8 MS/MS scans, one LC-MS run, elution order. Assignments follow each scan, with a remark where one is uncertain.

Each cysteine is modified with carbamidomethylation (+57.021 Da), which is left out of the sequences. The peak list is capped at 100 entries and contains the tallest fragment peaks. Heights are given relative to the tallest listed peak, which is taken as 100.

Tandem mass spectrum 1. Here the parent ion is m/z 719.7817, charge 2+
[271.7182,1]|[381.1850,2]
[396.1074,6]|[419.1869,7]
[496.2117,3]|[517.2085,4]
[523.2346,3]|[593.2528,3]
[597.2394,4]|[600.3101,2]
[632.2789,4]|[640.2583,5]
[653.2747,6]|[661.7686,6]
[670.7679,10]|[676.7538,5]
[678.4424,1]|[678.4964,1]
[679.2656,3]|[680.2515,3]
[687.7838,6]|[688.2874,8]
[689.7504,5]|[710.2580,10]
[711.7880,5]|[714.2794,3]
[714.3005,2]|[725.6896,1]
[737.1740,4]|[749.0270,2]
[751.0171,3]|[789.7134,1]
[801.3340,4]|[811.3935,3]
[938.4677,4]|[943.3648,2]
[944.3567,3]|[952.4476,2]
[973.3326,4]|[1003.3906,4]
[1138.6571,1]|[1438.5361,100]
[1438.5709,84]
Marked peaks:
381.19  y3 +SM[+15.9949]K
496.21  y4 +D
714.28  b5
943.36  b7 +ND
687.78  precursor-64^2
688.29  precursor-64^2 M+1
Interpretation: KEY[+79.9663]NVNDDSM[+15.9949]K (confidence 0.90)
Mods: phosphorylation on Y3 and oxidation on M10

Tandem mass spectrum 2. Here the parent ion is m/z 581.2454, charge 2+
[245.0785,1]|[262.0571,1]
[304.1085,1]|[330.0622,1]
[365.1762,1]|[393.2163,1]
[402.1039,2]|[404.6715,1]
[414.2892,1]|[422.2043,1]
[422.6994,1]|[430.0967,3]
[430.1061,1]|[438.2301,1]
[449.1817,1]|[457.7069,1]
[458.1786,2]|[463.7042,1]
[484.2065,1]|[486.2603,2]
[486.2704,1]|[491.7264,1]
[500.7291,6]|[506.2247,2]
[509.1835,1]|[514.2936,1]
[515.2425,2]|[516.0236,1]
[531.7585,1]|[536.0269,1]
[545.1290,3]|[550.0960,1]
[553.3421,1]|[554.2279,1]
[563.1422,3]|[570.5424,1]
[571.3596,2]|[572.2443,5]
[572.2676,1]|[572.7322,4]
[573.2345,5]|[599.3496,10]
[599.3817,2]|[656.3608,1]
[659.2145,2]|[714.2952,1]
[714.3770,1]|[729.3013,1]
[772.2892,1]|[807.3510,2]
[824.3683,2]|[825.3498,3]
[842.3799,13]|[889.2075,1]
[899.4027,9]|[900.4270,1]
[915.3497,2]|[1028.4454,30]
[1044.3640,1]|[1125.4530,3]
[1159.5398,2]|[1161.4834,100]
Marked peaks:
563.14  y4
486.27  b4
599.35  b5 +I
842.38  b6 +Y[+79.9663]
899.40  b7 +G
1028.45  b8 +E
245.08  y2-18
545.13  y4-18
824.37  b6-18
825.35  b6-17
571.36  a5
572.24  precursor-18^2
572.73  precursor-17^2
1161.48  precursor
573.23  precursor-17^2 M+1
Interpretation: KKNDIY[+79.9663]GED (confidence 0.99)
Mods: phosphorylation on Y6

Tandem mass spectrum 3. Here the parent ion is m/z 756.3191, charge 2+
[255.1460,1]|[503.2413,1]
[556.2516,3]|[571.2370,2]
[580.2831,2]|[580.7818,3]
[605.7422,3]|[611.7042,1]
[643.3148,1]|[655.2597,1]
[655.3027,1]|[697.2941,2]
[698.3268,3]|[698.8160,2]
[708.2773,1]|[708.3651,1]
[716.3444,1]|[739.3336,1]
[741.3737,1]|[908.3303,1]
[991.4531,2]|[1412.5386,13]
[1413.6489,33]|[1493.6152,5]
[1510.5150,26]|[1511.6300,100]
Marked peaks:
741.37  y7
991.45  y9 +SY
580.28  y11^2 +PA
908.33  b9
255.15  y2-17
655.26  y12-17^2
1511.63  precursor
580.78  y11^2 M+1
Interpretation: AGGS[+79.9663]PASYHGSTSPR (confidence 0.90)
Mods: phosphorylation on S4

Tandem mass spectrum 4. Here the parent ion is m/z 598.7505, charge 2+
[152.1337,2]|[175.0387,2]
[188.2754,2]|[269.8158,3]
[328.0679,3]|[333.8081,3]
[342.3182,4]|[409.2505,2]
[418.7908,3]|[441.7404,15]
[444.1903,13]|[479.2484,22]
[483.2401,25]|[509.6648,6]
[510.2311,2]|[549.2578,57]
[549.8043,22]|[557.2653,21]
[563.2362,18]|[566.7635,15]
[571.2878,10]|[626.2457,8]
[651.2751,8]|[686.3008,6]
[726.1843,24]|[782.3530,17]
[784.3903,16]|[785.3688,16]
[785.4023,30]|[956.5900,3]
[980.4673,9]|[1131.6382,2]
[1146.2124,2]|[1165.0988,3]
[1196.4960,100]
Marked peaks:
571.29  y4
686.30  y5 +D
785.37  y6 +V
563.24  y8^2 +PY[+79.9663]
1196.50  precursor
Interpretation: APY[+79.9663]VDHQMR (confidence 0.90)
Mods: phosphorylation on Y3

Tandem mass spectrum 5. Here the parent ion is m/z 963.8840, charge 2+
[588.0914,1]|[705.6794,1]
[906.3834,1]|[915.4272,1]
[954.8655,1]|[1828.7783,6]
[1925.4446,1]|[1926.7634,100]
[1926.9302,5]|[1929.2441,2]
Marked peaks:
954.87  precursor-18^2
1926.76  precursor
Interpretation: GSETGSETHES[+79.9663]DLAPSDK (confidence 0.15); alternatively GSETGSETHESDLAPS[+79.9663]DK (confidence 0.15); alternatively GSETGS[+79.9663]ETHESDLAPSDK (confidence 0.10); alternatively GS[+79.9663]ETGSETHESDLAPSDK (confidence 0.10)

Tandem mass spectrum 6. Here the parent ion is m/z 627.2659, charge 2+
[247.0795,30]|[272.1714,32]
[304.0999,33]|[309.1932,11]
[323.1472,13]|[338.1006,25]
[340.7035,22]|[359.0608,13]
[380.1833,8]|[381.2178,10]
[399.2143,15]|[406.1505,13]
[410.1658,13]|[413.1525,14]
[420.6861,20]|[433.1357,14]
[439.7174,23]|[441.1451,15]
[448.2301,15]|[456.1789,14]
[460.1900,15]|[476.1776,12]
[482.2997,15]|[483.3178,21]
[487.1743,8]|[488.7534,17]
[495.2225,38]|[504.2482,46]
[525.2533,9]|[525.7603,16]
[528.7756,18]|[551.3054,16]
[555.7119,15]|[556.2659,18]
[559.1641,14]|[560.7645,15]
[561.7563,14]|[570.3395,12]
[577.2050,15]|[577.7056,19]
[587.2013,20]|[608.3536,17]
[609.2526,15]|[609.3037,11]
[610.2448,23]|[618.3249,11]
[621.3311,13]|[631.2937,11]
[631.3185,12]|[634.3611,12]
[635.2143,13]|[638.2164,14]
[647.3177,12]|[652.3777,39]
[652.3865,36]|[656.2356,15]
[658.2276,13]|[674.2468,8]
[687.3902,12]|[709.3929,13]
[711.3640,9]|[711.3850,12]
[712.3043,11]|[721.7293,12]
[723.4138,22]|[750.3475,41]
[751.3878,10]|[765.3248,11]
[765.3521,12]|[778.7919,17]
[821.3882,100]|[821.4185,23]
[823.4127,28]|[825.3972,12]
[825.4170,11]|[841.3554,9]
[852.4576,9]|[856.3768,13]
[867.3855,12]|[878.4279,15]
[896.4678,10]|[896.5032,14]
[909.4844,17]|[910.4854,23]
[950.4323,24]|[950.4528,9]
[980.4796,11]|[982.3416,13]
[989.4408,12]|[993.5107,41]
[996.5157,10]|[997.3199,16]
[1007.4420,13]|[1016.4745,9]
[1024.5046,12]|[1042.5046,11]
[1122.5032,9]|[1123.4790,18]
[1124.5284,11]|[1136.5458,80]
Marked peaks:
272.17  y2 +PR
482.30  y4 +PL
750.35  y6 +TS[+79.9663]
821.39  y7 +A
950.43  y8 +E
1007.44  y9 +G
1122.50  y10 +D
247.08  b2 +MD
304.10  b3 +G
433.14  b4 +E
982.34  b9
631.29  y5-18
652.38  y6-98
723.41  y7-98
852.46  y8-98
909.48  y9-98
989.44  y9-18
495.22  y9-18^2
1024.50  y10-98
587.20  b6-18
674.25  b7-98
Interpretation: MDGEATS[+79.9663]PLPR (confidence 0.98)
Mods: phosphorylation on S7

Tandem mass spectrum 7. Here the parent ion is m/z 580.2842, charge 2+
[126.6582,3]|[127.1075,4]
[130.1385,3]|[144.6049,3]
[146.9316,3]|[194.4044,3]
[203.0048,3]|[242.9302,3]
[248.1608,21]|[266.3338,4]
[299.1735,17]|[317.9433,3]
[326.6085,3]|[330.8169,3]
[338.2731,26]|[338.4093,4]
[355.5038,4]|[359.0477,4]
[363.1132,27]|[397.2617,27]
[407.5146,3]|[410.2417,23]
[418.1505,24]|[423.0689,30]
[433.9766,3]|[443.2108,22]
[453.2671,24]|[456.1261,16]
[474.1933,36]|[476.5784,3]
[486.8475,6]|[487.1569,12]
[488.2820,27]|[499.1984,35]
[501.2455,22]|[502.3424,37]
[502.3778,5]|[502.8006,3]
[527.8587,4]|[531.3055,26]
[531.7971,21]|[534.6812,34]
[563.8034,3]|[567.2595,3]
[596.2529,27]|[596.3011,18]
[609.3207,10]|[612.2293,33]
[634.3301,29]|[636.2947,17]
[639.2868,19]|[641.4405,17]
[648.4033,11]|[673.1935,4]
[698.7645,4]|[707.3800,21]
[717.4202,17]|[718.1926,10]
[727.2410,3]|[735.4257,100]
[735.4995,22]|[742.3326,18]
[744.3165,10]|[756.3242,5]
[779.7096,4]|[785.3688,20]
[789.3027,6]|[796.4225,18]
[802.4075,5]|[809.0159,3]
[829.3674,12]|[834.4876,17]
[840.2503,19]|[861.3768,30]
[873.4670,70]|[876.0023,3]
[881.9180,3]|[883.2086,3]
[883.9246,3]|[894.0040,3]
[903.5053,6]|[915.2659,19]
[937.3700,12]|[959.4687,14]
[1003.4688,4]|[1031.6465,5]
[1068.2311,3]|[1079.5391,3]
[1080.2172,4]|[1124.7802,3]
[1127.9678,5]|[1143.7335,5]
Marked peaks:
248.16  y2 +TK
648.40  y6
735.43  y7 +S
834.49  y8 +V
501.25  y9^2 +S[+79.9663]
717.42  y7-18
903.51  y9-98
531.31  precursor-98^2
Interpretation: SAS[+79.9663]VSSISLTK (confidence 0.50); alternatively S[+79.9663]ASVSSISLTK (confidence 0.45)

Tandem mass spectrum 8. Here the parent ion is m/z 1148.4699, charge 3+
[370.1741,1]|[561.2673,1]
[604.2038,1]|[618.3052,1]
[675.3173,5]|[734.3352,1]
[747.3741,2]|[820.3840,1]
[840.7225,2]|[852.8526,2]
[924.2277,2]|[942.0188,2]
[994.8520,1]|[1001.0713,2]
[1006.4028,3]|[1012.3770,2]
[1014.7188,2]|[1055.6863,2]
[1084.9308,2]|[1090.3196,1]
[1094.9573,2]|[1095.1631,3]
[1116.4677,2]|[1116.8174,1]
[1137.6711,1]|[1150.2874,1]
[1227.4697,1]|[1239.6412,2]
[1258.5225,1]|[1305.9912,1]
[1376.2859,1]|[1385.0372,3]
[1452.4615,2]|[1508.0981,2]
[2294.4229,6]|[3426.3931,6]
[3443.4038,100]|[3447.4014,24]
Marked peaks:
561.27  y5
618.31  y6 +G
675.32  y7 +G
1385.04  b26^2
1084.93  y22-98^2
3443.40  precursor
Interpretation: RGSDASDFDLLETQSACSDTSESS[+79.9663]AAGGQGNSR (confidence 0.15); alternatively RGSDASDFDLLETQSACSDTSES[+79.9663]SAAGGQGNSR (confidence 0.15); alternatively RGSDASDFDLLETQSACSDTS[+79.9663]ESSAAGGQGNSR (confidence 0.10); alternatively RGSDASDFDLLETQSACS[+79.9663]DTSESSAAGGQGNSR (confidence 0.05)

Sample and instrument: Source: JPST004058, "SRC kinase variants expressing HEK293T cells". The material is from Homo sapiens. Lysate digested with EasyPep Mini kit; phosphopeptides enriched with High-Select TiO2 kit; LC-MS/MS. Recorded for this sample: strain: HEK293T; material: cell lysate; extract: TiO2 phosphopeptide enrichment. The protease used was trypsin.